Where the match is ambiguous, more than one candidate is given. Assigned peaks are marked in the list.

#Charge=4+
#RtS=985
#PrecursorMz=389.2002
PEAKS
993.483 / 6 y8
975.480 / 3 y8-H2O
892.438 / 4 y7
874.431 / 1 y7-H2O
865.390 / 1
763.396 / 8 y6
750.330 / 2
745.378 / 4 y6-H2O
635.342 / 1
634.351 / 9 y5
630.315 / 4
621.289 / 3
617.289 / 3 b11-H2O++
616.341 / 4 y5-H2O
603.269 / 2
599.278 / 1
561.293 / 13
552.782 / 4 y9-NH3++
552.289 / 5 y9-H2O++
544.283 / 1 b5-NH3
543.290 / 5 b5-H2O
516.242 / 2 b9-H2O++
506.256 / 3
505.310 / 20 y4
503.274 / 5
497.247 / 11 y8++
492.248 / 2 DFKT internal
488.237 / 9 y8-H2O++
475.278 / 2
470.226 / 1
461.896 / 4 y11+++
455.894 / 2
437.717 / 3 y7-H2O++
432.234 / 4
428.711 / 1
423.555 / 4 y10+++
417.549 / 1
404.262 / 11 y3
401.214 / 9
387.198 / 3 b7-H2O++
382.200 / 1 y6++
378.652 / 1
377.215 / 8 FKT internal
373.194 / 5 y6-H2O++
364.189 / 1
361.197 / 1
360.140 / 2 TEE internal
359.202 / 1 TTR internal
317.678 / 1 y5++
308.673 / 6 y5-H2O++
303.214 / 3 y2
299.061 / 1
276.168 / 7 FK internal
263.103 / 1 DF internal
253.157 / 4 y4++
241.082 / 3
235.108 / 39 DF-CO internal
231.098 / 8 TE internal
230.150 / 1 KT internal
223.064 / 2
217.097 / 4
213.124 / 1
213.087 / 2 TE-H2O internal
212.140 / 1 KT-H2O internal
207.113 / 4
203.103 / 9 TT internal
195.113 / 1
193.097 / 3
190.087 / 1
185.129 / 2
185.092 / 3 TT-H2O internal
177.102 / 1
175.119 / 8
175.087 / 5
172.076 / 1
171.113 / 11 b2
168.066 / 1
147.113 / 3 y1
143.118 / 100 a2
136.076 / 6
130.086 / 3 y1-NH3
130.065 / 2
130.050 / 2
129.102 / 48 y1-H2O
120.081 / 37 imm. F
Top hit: GIDFKTEEETTRK
Estimated confidence: near certain
Calculated monoisotopic mass: 1552.7733 Da | Share of listed intensity explained: 80% | Bonds covered: 10 of 12 | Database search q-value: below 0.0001 | Order not shown by the fragments: G1-I2, F4-K5

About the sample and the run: Species of origin: Caulobacter vibrioides. Experimental condition: strain: NA1000 derivative; material: cells; extract: anti-FLAG co-immunoprecipitation after formaldehyde crosslinking. Enzyme: trypsin. The instrument in this experiment was Q Exactive Plus; ions were fragmented by HCD.